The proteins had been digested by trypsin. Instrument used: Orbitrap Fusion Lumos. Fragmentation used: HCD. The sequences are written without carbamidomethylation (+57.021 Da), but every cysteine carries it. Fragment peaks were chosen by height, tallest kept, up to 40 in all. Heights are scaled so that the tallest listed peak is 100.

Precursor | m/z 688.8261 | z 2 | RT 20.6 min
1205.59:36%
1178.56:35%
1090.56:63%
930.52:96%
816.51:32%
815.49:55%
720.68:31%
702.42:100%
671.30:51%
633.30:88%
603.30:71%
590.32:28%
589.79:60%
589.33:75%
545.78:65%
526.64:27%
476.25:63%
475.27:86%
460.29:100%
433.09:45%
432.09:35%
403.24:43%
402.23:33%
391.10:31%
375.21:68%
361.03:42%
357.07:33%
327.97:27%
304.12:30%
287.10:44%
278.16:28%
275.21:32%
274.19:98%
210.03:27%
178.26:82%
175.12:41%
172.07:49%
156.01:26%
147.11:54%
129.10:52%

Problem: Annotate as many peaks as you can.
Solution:
- 147.11: y(1) +K
- 275.21: y(2) +K
- 460.29: y(4) +GQ
- 589.33: y(5) +E
- 702.42: y(6) +L
- 930.52: y(8) +DL
- 1090.56: y(9) +C
- 545.78: y(9)(2+)
- 1205.59: y(10) +D
- 603.30: y(10)(2+)
- 172.07: b(2) +GN
- 287.10: b(3) +D
- 129.10: y(1)-18

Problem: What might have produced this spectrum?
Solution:
  GNDCDLLEGQKK | confident